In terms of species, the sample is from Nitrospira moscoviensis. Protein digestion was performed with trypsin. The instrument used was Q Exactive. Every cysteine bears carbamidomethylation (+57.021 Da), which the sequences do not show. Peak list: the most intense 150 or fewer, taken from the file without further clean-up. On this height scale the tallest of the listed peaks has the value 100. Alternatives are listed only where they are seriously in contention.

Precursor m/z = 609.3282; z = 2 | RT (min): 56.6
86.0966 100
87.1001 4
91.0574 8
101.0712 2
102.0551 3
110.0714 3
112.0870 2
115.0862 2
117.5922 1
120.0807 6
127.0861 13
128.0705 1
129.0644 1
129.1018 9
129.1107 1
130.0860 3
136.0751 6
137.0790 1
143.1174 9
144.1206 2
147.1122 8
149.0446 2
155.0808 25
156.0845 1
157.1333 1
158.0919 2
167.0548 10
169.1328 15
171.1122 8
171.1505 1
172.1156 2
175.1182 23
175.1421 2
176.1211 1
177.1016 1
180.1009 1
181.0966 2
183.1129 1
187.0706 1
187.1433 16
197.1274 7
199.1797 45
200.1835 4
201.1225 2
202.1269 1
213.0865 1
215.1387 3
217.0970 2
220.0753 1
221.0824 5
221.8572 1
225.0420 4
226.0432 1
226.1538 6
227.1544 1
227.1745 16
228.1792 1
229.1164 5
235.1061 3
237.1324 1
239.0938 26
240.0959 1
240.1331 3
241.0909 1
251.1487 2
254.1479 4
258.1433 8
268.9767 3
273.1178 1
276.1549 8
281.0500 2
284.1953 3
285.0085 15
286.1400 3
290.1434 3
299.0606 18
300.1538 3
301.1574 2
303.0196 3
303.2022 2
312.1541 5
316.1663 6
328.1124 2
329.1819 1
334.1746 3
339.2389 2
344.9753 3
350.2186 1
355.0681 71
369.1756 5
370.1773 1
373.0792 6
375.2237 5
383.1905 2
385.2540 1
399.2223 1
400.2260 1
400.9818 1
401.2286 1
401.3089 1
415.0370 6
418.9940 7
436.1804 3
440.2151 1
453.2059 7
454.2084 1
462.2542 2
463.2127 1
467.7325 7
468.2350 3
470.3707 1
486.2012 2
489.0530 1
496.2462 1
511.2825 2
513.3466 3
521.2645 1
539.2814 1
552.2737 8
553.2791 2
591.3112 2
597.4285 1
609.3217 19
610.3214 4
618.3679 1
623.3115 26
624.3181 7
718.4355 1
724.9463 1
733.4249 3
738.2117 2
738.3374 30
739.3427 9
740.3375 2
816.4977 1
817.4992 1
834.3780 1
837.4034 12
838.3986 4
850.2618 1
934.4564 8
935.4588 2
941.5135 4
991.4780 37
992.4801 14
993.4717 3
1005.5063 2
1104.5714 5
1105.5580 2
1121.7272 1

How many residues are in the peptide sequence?
The peptide has 11 residues.

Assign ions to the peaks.
86.0966 [immonium L/I] | 87.1001 [immonium L/I isotope] | 112.0870 [immonium R-NH3] | 127.0861 [int GP-CO] | 136.0751 [immonium Y] | 137.0790 [immonium Y isotope] | 143.1174 [int LG-CO] | 144.1206 [int LG-CO isotope] | 155.0808 [int GP] | 156.0845 [int GP isotope] | 158.0919 [y1-NH3] | 169.1328 [int PV-CO] | 171.1122 [int LG] | 172.1156 [int LG isotope] | 175.1182 [y1] | 176.1211 [y1 isotope] | 187.0706 [int DA] | 197.1274 [int PV] | 199.1797 [a2] | 200.1835 [a2 isotope] | 227.1745 [b2] | 228.1792 [b2 isotope] | 254.1479 [int GPV] | 273.1178 [y2-NH3] | 284.1953 [b3] | 286.1400 [int VDA] | 290.1434 [y2] | 312.1541 [int PVD] | 334.1746 [int AVY] | 369.1756 [int GPVD] | 370.1773 [int GPVD isotope] | 383.1905 [int PVDA] | 436.1804 [y3-NH3] | 453.2059 [y3] | 454.2084 [y3 isotope] | 467.7325 [y8 2+] | 468.2350 [y8 2+ isotope] | 496.2462 [y9 2+] | 552.2737 [y4] | 553.2791 [y4 isotope] | 623.3115 [y5] | 624.3181 [y5 isotope] | 738.3374 [y6] | 739.3427 [y6 isotope] | 837.4034 [y7] | 934.4564 [y8] | 935.4588 [y8 isotope] | 991.4780 [y9] | 992.4801 [y9 isotope] | 1104.5714 [y10]

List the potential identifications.
ILGPVDAVYDR
Reliability: high

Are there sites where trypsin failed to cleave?
There are none.

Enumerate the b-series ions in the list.
b2 and b3.

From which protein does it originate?
Thiopurine S-methyltransferase (tpm, A0A0K2GB89), residues 113 to 123.